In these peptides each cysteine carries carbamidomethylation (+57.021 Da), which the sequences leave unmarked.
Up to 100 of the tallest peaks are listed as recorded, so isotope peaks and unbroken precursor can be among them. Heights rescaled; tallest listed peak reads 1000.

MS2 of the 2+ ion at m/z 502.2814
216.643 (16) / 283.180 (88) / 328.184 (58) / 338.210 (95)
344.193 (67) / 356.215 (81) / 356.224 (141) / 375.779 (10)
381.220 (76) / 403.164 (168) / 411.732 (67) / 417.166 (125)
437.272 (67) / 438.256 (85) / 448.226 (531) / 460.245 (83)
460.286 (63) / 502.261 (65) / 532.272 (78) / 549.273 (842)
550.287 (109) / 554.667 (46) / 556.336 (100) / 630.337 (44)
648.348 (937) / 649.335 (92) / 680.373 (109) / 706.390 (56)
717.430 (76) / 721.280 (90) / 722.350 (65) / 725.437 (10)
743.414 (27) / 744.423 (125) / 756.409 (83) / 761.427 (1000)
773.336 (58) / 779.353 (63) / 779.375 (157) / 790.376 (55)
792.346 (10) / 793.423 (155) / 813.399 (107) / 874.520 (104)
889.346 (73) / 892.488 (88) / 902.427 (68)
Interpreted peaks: y3 +WSR 448.226; y4 +T 549.273; y5 +V 648.348; y6 +I 761.427; y6(2+) 381.220; y7 +I 874.520; b3 +EII 356.215; b5 +VT 556.336; y5-H2O 630.337; y6-H2O 743.414; b3-H2O 338.210; b4-H2O 437.272
Likeliest peptide: EIIVTWSR
Chance of being right: 99%
Modified residues: none
Chemical formula: C46H74N12O13
Matched intensity: 58%
Cleavages seen: 5 of 7
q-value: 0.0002
Protein match: Small ribosomal subunit protein uS19c (rps19, Q3C1N7)
Residues: 29-36

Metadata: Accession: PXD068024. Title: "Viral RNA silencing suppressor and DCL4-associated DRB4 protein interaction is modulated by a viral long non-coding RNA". organism=Nicotiana benthamiana. Conditions of this sample: material: leaf; treatment: TurboID-EYFP-p14 (bait); extract: streptavidin enrichment of biotinylated proteins; dose: 200 µM biotin; time: 40 h post-infiltration plus 6 h biotin; method: timsTOF Pro 2, DDA. Proteins were digested with trypsin.